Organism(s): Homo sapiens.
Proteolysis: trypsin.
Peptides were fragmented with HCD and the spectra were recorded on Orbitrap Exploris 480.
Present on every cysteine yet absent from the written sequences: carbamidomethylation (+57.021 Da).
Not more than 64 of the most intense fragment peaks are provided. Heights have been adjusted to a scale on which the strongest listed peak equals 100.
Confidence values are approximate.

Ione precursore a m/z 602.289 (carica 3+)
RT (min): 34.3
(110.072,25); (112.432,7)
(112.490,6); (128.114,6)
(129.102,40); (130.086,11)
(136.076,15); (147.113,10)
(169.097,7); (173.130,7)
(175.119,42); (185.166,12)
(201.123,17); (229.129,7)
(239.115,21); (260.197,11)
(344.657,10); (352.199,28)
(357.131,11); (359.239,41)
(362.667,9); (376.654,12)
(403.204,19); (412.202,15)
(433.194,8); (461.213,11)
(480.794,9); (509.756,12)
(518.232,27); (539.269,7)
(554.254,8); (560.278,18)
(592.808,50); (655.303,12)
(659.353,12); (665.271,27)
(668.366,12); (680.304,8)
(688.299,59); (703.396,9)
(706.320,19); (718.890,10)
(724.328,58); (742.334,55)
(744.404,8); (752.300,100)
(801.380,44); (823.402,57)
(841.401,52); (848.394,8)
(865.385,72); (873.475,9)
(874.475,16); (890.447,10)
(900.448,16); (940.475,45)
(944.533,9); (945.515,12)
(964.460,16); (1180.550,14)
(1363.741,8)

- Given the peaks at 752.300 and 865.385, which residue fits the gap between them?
  The gap amounts to 113.085; the matching residue is leucine or isoleucine (L/I) at residue mass 113.084.

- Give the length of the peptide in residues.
  The peptide has 16 residues.

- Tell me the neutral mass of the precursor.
  1803.845 Da, where the mass equals 3 times (m/z − 1.00728).

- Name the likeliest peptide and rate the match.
  * THISDTSVVLSM(ox)DNNR [very strong]

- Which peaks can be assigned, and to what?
  752.300 is y6, 865.385 is y7, 688.299 is y6-CH4SO, 724.328 is b7-H2O, 823.402 is b8-H2O, 742.334 is b7, 841.401 is b8, 940.475 is b9, 175.119 is y1, 352.199 is b3, 665.271 is y5, 518.232 is y4, 110.072 is imm. H, 239.115 is b2, 403.204 is y3, 201.123 is int. IS, 964.460 is y8, 412.202 is b8-H2O(2+), 376.654 is y6(2+), 655.303 is b6, 344.657 is y6-CH4SO(2+), 362.667 is b7-H2O(2+), 554.254 is b5, 433.194 is y7(2+), 173.130 is int. IS-CO